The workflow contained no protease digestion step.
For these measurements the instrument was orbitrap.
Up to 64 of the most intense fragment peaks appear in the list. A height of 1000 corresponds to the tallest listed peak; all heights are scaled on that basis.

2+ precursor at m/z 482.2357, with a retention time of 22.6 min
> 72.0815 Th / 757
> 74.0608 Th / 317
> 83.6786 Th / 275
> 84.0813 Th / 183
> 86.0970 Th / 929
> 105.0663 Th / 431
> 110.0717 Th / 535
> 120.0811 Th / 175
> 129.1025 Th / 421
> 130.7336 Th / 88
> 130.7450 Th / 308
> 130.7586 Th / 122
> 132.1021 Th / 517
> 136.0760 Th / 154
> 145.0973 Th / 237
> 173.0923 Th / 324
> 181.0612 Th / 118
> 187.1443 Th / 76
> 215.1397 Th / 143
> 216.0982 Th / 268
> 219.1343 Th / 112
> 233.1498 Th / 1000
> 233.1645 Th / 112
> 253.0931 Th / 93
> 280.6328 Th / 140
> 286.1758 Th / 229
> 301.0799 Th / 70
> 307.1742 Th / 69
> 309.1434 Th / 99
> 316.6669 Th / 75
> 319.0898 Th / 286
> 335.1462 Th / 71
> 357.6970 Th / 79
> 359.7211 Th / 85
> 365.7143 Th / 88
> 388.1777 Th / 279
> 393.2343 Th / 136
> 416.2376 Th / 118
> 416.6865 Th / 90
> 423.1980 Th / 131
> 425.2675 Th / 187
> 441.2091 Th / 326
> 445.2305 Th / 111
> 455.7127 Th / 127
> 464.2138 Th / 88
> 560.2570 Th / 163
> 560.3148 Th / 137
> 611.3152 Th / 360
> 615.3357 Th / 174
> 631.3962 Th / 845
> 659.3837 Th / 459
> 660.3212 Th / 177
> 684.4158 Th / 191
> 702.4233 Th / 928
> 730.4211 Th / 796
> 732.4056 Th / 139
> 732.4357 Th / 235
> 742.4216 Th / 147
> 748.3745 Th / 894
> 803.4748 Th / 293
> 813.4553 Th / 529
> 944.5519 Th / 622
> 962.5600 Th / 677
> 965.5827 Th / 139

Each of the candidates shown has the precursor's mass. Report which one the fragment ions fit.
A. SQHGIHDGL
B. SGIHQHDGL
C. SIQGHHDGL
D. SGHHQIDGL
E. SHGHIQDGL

A; SQHGIHDGL.

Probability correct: 0.99
Peak identities:
y1: 132.1021
y4: 441.2091
y6: 611.3152
y7: 748.3745
b2: 216.0982
b6: 660.3212
b7++: 388.1777
b8++: 416.6865
y4-H2O: 423.1980
b3-H2O: 335.1462
int(HGIH): 445.2305
Imm-L/I: 86.0970
Imm-H: 110.0717